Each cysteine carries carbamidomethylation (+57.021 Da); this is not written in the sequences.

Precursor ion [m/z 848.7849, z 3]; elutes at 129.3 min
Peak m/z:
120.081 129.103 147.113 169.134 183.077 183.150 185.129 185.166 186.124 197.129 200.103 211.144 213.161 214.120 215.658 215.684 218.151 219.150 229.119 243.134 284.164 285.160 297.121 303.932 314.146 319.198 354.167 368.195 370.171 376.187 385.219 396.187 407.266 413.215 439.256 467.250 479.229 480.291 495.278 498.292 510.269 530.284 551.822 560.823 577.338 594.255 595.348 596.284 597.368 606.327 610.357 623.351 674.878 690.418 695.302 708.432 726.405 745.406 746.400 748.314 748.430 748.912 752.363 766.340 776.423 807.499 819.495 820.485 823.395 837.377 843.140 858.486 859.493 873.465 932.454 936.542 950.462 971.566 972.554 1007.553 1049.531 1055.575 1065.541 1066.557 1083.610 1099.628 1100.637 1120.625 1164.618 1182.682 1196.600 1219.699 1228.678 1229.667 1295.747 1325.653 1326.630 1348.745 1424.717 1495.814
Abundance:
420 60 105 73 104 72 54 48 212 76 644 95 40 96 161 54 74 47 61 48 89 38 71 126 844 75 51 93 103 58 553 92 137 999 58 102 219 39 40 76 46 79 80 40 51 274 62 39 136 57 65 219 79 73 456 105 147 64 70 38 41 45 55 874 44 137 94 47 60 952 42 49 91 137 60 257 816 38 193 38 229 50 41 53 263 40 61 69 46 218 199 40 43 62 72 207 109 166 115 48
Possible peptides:
1) AQNVPLPVSTLVEFVIAATDCTAK [almost certain, 99%]
Mods: only the fixed ones
Molecular formula: C113H186N28O36S
Theoretical neutral mass: 2543.3305 Da
Share of listed intensity explained: 69%
Bonds covered: 19 of 23
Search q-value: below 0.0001
Precursor neutral mass: 2543.333 Da
Stretches of unproven order: A1-Q2, P7-T10
Fragment matches:
  147.113 y1 +K
  218.151 y2 +A
  319.198 y3 +T
  479.229 y4 +C
  594.255 y5 +D
  695.302 y6 +T
  766.340 y7 +A
  837.377 y8 +A
  950.462 y9 +I
  1049.531 y10 +V
  1196.600 y11 +F
  1325.653 y12 +E
  1424.717 y13 +V
  200.103 b2 +AQ
  314.146 b3 +N
  413.215 b4 +V
  510.269 b5 +P
  623.351 b6 +L
  1007.553 b10
  1219.699 b12 +LV
  1348.745 b13 +E
  1495.814 b14 +F
  129.103 y1-H2O
  932.454 y9-H2O
  1164.618 y22-NH3 2+
  183.077 b2-NH3
  297.121 b3-NH3
  396.187 b4-NH3
  606.327 b6-NH3
  385.219 a4
  169.134 int(VP-CO)
  183.150 int(PL-CO)
  185.129 int(IA)
  185.166 int(LV-CO)
  186.124 int(NV-CO)
  197.129 int(VP)
  211.144 int(PL)
  213.161 int(LV)
  214.120 int(NV)
  229.119 int(VE)
  376.187 int(VEF)
  407.266 int(VPLP)
  498.292 int(PVSTL)
  595.348 int(PLPVST)
  120.081 imm F

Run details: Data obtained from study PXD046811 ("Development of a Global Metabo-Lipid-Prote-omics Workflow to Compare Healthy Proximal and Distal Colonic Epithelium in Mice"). Biological source: Mus musculus. Sample details: genotype: wild type; health: healthy. Protease for the digest: trypsin. Acquisition: HCD on Q Exactive HF-X.